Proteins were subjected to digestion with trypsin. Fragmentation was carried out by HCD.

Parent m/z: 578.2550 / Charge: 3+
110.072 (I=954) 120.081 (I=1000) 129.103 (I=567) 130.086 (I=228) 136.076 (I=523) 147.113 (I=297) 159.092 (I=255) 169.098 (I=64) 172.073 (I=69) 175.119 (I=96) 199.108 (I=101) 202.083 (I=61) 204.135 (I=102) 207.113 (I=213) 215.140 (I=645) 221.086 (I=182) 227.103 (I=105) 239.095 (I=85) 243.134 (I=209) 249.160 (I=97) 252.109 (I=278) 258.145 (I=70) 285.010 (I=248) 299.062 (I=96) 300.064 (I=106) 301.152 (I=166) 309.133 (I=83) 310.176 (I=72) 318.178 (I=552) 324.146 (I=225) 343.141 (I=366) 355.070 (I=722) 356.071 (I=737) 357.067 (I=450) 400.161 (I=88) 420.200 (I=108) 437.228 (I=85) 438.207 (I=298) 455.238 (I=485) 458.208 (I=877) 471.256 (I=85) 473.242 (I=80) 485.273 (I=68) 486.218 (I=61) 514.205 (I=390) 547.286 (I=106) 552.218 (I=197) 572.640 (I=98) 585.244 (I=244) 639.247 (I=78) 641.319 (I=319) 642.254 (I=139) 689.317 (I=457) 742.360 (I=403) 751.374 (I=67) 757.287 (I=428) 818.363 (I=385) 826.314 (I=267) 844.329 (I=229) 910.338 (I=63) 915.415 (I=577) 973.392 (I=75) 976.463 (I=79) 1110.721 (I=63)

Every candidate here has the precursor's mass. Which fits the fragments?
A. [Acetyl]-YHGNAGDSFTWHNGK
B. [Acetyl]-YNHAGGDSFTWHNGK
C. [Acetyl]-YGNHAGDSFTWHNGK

A

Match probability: 99%
Peak assignments:
ion	m/z
H immonium	110.072
F immonium	120.081
y1-H2O	129.103
y1-NH3	130.086
Y immonium	136.076
y1	147.113
W immonium	159.092
b2²⁺	172.073
y2	204.135
int. HN	252.109
y3-NH3	301.152
int. HGN	309.133
y3	318.178
int. WH	324.146
b2	343.141
b3	400.161
y4-H2O	437.228
y4-NH3	438.207
y4	455.238
b4	514.205
b5	585.244
y5	641.319
b6	642.254
y6	742.360
b7	757.287
b8-H2O	826.314
b8	844.329
b9-H2O	973.392
y8	976.463